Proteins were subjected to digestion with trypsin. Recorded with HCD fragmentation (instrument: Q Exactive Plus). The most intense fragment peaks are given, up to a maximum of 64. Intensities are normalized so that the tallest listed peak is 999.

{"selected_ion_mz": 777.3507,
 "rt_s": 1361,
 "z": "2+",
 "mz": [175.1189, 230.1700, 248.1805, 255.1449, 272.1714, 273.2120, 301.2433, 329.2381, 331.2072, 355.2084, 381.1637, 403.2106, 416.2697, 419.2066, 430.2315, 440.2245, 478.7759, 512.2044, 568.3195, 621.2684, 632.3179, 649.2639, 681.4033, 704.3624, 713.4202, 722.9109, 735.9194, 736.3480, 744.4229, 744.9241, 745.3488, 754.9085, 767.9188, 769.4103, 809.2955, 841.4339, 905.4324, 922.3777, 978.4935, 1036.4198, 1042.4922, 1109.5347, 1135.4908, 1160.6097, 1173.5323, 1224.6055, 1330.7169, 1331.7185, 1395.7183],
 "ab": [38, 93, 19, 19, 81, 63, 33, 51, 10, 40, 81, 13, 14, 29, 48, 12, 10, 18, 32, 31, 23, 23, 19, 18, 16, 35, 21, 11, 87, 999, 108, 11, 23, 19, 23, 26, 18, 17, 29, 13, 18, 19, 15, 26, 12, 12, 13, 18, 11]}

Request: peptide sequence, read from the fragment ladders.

For the precursor at m/z 777.3507 in charge state 2+, the neutral mass is 1552.687 Da.

y series (read from the C-terminus; start 19.018, water plus a proton):
y1 175.1189: +156.1011 = R
y2 272.1714: +97.0525 = P
y3 419.2066: +147.0352 = M(+15.99)
y5 632.3179: +213.1113 = a mass that would fit G + R, or N + V
y7 905.4324: +273.1145 = a mass that would fit C(+57.02) + L/I, or S + W
y8 1042.4922: +137.0598 = H
y9 1173.5323: +131.0401 = M
MH+ - last y ion: 380.16 = C(+47.98) with the terminal +229.16

For the b series, read from the N-terminus and start from a proton (1.007):
b1 381.1637: +380.1564 = C(+47.98) with the terminal +229.16
b2 512.2044: +131.0407 = M
b3 649.2639: +137.0595 = H
b4 809.2955: +160.0316 = C(+57.02)
b5 922.3777: +113.0822 = L/I
b6 1036.4198: +114.0421 = N
b7 1135.4908: +99.0710 = V
The last b ion falls 400.19 short of MH+ minus water, which corresponds to residues not identified by this step

So the match is (+229.16)-C(+47.98)MHC(+57.02)INVM(+15.99)PR, and its mass works out to 1552.682 Da. These steps cannot tell L from I.

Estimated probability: 90%
Assignments: 175.1189 is y1; 230.1700 is intact tag; 255.1449 is y2-NH3; 272.1714 is y2; 355.2084 is y3-CH4SO; 381.1637 is b1; 419.2066 is y3; 512.2044 is b2; 568.3195 is y5-CH4SO; 621.2684 is a3; 632.3179 is y5; 649.2639 is b3; 681.4033 is y6-CH4SO; 745.3488 is p-CH4SO²⁺; 809.2955 is b4; 841.4339 is y7-CH4SO; 905.4324 is y7; 922.3777 is b5; 978.4935 is y8-CH4SO; 1036.4198 is b6; 1042.4922 is y8; 1109.5347 is y9-CH4SO; 1135.4908 is b7; 1173.5323 is y9